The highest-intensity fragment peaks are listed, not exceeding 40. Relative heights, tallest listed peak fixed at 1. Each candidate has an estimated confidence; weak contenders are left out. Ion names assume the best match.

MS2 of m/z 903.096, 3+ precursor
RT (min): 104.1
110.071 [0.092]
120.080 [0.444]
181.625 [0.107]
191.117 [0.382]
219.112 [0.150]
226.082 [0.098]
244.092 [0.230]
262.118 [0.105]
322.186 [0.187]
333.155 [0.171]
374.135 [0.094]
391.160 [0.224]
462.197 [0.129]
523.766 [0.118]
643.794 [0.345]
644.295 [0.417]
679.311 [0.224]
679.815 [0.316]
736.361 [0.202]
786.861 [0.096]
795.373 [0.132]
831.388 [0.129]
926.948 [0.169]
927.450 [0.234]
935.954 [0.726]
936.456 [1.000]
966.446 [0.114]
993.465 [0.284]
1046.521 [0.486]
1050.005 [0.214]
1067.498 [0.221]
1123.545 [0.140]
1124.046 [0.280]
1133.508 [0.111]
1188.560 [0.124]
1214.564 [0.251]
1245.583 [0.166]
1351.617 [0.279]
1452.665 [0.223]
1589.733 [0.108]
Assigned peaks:
| m/z | ion |
|---|---|
| 936.456 | y16^2 13C |
| 935.954 | y16^2 |
| 120.080 | immonium F |
| 191.117 | a2 |
| 993.465 | y17^2 |
| 1124.046 | y19^2 13C |
| 1351.617 | y11 |
| 1214.564 | y10 |
| 927.450 | y16-17^2 |
| 244.092 | int. NE |
| 391.160 | int. FNE |
| 1452.665 | y12 |
| 1067.498 | y9 |
| 1050.005 | y18^2 |
| 736.361 | y6 |
| 322.186 | y2 |
| 333.155 | b3 |
| 926.948 | y16-18^2 |
| 219.112 | b2 |
| 1123.545 | y19^2 |
| 795.373 | y13^2 |
| 462.197 | b4 |
| 966.446 | y8 |
| 1589.733 | y13 |
| 262.118 | int. FN |
| 226.082 | int. NE-18 |
| 786.861 | y13-17^2 |
| 110.071 | immonium H |
Best match: AFNEFLDPLAHTHFTTEGEVEFR (99%)
Molecular formula: C124H175N31O38 | Bond coverage: 14 of 22 | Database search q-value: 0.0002

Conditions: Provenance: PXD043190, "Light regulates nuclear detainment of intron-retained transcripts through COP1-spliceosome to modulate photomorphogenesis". The sample was sourced from Arabidopsis thaliana. Recorded for this sample: genotype: DCS3 overexpression (HA tag); treatment: immunoprecipitation bait DCS3 (HA tag). The protease here was trypsin. For these measurements the instrument was Orbitrap Fusion and fragmentation was done by HCD.